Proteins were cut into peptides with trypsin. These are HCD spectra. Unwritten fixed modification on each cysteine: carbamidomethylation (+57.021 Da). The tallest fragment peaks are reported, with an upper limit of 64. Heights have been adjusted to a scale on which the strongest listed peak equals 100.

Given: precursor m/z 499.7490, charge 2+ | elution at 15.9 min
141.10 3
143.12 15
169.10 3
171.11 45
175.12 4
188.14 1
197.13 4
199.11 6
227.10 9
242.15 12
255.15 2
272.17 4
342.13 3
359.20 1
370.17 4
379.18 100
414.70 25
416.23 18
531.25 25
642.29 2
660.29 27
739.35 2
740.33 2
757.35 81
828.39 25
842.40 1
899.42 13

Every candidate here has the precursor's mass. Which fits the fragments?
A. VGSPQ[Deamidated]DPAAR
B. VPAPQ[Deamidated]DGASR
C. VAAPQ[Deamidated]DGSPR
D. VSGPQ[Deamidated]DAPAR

Choose C, VAAPQ[Deamidated]DGSPR. The counts of b and y ions that match are 3 for A, 3 for B, 13 for C and 2 for D.

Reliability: almost certain
Fragment assignments: [(175.12, "y1"), (272.17, "y2"), (359.20, "y3"), (416.23, "y4"), (531.25, "y5"), (660.29, "y6"), (757.35, "y7"), (379.18, "y7^2+"), (828.39, "y8"), (414.70, "y8^2+"), (899.42, "y9"), (171.11, "b2"), (242.15, "b3"), (255.15, "y2-NH3"), (642.29, "y6-H2O"), (740.33, "y7-NH3"), (370.17, "y7-H2O^2+"), (143.12, "a2"), (141.10, "int(AP-CO)"), (169.10, "int(AP)"), (199.11, "int(PQ[Deamidated]-CO)"), (227.10, "int(PQ[Deamidated])"), (342.13, "int(PQ[Deamidated]D)")]